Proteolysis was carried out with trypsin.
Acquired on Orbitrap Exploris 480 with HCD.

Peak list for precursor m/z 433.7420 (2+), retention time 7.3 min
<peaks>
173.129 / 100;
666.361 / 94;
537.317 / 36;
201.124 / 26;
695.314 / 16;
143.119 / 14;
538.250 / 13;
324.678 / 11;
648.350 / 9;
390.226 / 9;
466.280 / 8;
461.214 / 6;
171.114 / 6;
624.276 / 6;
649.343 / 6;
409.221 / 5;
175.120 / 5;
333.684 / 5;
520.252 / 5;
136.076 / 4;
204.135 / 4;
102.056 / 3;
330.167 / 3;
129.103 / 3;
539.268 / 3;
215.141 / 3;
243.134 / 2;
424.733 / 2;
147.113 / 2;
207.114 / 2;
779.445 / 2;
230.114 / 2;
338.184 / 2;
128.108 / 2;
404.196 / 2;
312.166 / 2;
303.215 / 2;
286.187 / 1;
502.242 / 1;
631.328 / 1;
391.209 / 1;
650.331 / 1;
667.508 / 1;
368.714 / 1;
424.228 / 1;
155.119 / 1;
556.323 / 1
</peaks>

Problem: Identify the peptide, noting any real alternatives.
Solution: SLEAYRK 99%

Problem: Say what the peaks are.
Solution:
m/z 102.06: E immonium
m/z 129.10: y1-18
m/z 136.08: Y immonium
m/z 147.11: y1
m/z 173.13: a2
m/z 201.12: b2
m/z 215.14: internal LE-28
m/z 243.13: internal LE
m/z 286.19: y2-17
m/z 303.22: y2
m/z 324.68: y5-18^2
m/z 330.17: b3
m/z 333.68: y5^2
m/z 390.23: y6^2
m/z 391.21: internal AYR
m/z 424.73: parent-18^2
m/z 466.28: y3
m/z 520.25: internal EAYR
m/z 537.32: y4
m/z 648.35: y5-18
m/z 666.36: y5
m/z 779.45: y6

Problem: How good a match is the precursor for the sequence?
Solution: m/z calculated: 433.7402. Resulting error: +4.2 ppm.

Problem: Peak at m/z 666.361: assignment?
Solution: m/z 666.361 is labelled y5, which refers to the last 5 residues (EAYRK), charge 1+.

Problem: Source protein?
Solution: Protein HflC (hflC, A0A4P6I2F2, Solidesulfovibrio carbinolicus), residues 255 to 261.